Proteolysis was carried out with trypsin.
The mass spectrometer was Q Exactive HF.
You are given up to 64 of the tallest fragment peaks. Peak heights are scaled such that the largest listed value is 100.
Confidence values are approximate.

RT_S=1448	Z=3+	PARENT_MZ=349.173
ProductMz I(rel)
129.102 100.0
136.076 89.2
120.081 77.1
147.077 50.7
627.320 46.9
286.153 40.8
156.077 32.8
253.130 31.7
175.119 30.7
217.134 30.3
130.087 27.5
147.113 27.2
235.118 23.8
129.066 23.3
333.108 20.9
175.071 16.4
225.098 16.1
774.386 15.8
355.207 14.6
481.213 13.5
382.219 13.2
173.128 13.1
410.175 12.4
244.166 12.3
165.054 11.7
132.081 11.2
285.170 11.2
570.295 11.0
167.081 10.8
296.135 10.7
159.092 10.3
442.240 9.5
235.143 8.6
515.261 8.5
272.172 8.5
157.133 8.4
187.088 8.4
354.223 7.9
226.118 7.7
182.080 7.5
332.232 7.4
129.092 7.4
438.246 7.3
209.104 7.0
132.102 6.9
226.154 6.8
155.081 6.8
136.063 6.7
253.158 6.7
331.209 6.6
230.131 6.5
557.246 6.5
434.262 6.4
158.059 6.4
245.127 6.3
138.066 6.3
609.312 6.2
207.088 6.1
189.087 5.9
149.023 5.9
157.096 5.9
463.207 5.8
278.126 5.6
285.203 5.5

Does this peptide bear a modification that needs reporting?
Modifications to report: none.

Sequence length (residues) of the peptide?
11 residues long.

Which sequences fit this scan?
- SSPFGGASHAK, probability 99%

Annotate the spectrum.
- y1+, 147.113
- y3+, 355.207
- y4+, 442.240
- y6+, 570.295
- y7+, 627.320
- y8+, 774.386
- b2+, 175.071
- y1-H2O+, 129.102
- y1-NH3+, 130.087
- y7-H2O+, 609.312
- a2+, 147.077
- int ASH-H2O, 278.126
- int ASH, 296.135
- Imm-F, 120.081